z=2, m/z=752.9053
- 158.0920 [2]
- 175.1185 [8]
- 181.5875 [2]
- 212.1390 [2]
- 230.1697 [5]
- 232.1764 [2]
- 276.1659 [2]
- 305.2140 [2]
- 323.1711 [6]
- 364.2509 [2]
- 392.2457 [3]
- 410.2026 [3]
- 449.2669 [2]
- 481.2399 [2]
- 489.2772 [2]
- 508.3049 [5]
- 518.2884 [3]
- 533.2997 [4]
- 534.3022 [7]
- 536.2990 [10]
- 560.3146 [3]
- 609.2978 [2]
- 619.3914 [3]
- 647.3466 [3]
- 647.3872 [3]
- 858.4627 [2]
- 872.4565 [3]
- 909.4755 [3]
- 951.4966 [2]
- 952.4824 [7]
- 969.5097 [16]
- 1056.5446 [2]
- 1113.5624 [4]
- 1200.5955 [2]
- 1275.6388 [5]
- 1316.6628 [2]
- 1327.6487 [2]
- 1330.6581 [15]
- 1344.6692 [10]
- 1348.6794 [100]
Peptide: (tmtpro)-SGSPPQSAGASVR
Certainty: almost certain
Elemental formula: C56[13C]7H106N18[15N]2O22
Theoretical neutral mass: 1503.7966 Da
Error: -0.4 ppm
Share of listed intensity explained: 35%
Peak labels:
158.0920: y1-NH3+
175.1185: y1+
305.2140: tag ion
323.1711: int(PPQ)
364.2509: a1+
392.2457: b1+
410.2026: int(SPPQ)
449.2669: b2+
481.2399: int(PPQSA)
489.2772: y5+
508.3049: a3+
518.2884: b3-H2O+
536.2990: b3+
560.3146: y6+
647.3466: y7+
858.4627: b6+
872.4565: y9+
951.4966: y10-H2O+
952.4824: y10-NH3+
969.5097: y10+
1056.5446: y11+
1113.5624: y12+

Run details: Source species: Mus musculus. Sample details: material: chondrocytes; extract: total protein (unenriched); fraction: 06. The protease here was trypsin. The spectra were recorded on Orbitrap Fusion Lumos.